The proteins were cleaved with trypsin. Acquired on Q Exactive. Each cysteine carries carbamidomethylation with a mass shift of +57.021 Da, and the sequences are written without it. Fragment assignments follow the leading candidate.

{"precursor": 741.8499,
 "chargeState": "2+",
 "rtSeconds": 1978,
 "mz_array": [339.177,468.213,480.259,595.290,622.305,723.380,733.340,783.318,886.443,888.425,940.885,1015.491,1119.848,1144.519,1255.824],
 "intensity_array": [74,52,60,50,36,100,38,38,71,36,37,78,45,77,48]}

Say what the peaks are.
480.259 is y4, 595.290 is y5, 723.380 is y6, 886.443 is y7, 1015.491 is y8, 1144.519 is y9, 622.305 is y10^2, 468.213 is b4, 888.425 is b7, 733.340 is p-17^2

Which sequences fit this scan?
[Gln->pyro-Glu]-QQVEEYKDFASR (99%)

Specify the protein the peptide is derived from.
Leucine--tRNA ligase, chloroplastic/mitochondrial (EMB2369, Q9XEA0), residues 365 to 376; the same sequence is also encoded elsewhere (other genes: 4).

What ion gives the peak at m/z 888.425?
Peak at m/z 888.425, assigned b7: the first 7 residues (QQVEEYK), charge 1+.

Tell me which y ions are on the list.
y4, y5, y6, y7, y8, y9 and y10.

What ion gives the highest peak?
m/z 723.380 represents y6, namely the last 6 residues (KDFASR), charge 1+.